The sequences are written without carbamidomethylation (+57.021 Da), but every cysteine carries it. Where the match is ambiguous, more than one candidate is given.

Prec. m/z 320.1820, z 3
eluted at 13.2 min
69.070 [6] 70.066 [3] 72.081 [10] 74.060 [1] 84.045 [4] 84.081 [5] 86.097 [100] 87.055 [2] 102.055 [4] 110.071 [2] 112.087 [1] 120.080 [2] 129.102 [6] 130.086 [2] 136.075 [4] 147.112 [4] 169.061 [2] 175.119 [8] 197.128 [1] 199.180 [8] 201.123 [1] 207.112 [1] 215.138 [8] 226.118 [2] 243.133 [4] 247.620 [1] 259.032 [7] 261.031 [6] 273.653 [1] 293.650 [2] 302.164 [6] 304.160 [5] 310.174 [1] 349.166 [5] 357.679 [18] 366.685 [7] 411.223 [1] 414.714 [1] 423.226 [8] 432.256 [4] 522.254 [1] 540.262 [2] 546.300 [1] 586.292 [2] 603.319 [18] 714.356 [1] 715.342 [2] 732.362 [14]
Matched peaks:
175.119 → y1+
304.160 → y2+
432.256 → y3+
546.300 → y4+
273.653 → y4++
603.319 → y5+
302.164 → y5++
732.362 → y6+
366.685 → y6++
423.226 → y7++
586.292 → y5-NH3+
293.650 → y5-NH3++
714.356 → y6-H2O+
715.342 → y6-NH3+
357.679 → y6-H2O++
414.714 → y7-NH3++
199.180 → a2+
215.138 → int IE-CO
243.133 → int IE
84.045 → imm. E-H2O
84.081 → imm. K-NH3
86.097 → imm. L/I
87.055 → imm. N
102.055 → imm. E
112.087 → imm. R-NH3
Peptide call: IIEGNKER
ID confidence: 0.99
Also possible: nothing close
Modifications: none; Formula: C40H71N13O14; Calculated monoisotopic mass: 957.5243 Da; Bond coverage: 7 of 7; Measured neutral mass: 957.524 Da; Order taken from the database: none

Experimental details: Sample conditions: organism: bacterioplankton community (unclassified bacteria); material: seawater, 0.2-3 µm filter fraction (free-living bacteria); setting: coastal North Sea, 1 m depth, spring phytoplankton bloom; time: sampling day 7; time of day: 9 pm (late); fraction: gel slice 19. The proteins had been digested by trypsin. Instrument and fragmentation method: Q Exactive, HCD.